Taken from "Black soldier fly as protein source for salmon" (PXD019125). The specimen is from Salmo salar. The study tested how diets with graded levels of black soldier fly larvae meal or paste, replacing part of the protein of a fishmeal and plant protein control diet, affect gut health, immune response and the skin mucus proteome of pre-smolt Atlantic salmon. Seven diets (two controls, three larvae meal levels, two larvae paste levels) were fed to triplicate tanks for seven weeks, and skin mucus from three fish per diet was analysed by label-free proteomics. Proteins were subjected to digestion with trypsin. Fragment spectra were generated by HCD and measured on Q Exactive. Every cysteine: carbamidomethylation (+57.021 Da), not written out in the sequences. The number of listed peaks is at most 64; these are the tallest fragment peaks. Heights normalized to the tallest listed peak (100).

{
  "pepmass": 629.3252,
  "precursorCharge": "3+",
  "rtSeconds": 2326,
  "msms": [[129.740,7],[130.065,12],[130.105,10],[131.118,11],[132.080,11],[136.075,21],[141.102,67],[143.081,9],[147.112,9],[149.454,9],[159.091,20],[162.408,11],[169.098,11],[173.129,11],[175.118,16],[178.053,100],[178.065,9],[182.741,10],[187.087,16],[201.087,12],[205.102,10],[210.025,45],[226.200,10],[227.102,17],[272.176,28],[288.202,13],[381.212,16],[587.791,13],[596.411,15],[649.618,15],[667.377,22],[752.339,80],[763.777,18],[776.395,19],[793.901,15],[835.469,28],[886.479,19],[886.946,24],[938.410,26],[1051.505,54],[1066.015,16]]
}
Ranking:
1) LWGERFFDPATGKFSK - 0.90
Modifications: none | Calculated monoisotopic mass: 1884.9523 Da | Precursor mass error: +0.8 ppm | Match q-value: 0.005 | From protein: Elongation factor 2 (EF2, C0HAQ6) | Position in protein: 260-275 | Organism: Salmo salar | Stretches of unproven order: G3-D8, P9-A10, T11-K13, F14-S15
Peak annotations:
- b8, 1051.505
- y8, 835.469
- a2, 272.176
- y15^2+, 886.946
- y6, 667.377
- immonium W, 159.091
- y3, 381.212
- y14^2+, 793.901
- y1, 147.112